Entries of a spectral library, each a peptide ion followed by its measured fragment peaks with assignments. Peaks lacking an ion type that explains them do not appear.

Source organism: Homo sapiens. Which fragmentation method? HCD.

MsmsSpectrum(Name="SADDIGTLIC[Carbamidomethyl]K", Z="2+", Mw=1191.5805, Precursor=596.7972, mzs=np.array([129.1021, 130.0862, 131.0813, 133.0428, 141.0652, 147.1125, 159.0761, 187.0704, 187.1434, 197.1283, 201.1225, 203.0651, 215.1381, 229.1173, 231.0602, 254.1489, 272.1594, 274.1009, 289.1319, 302.0975, 307.1426, 371.1192, 385.2458, 387.1850, 389.1292, 420.2272, 474.2188, 484.2028, 502.2120, 533.3101, 634.3564, 673.3640, 691.3790, 804.4683, 919.4875, 1017.4964, 1034.5155]), intensities=np.array([124, 105, 1000, 56, 43, 180, 818, 45, 56, 42, 83, 24, 49, 23, 55, 145, 73, 217, 70, 69, 553, 70, 53, 20, 284, 180, 63, 56, 47, 83, 62, 52, 575, 120, 92, 35, 162]), assignment=["y1-H2O", "y1-NH3", "a2", "Imm-C(cam)", "b2-H2O", "y1", "b2", "internal AD", "internal TL-CO", "internal TL-H2O", "internal DI-CO", "internal DD-CO", "internal TL", "internal DI", "internal DD", "internal IGT-H2O", "internal IGT", "b3", "y2-H2O", "internal ADD", "y2", "b4-H2O", "internal IGTL", "internal DIGT", "b4", "y3", "a5", "b5-H2O", "b5", "y4", "y5", "y6-H2O", "y6", "y7", "y8", "y9-NH3", "y9"])
How sure: confident, 99%

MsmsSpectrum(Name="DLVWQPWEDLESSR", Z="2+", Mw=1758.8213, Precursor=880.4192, mzs=np.array([159.0916, 175.1187, 201.1236, 229.1178, 286.1553, 315.1446, 328.1860, 349.1824, 514.2657, 559.7569, 591.3080, 614.7807, 642.3244, 706.3367, 835.3771, 1021.4596, 1118.5117, 1228.5470, 1229.5416, 1246.5675, 1432.6486]), intensities=np.array([167, 15, 99, 253, 47, 95, 177, 43, 46, 46, 93, 23, 22, 53, 34, 44, 1000, 39, 97, 126, 97]), assignment=["Imm-W", "y1", "a2", "b2", "internal VW", "internal WQ", "b3", "y3", "b4", "y9++", "y5", "y10-H2O++", "b5", "y6", "y7", "y8", "y9", "y10-H2O", "y10-NH3", "y10", "y11"])
How sure: confident, 99%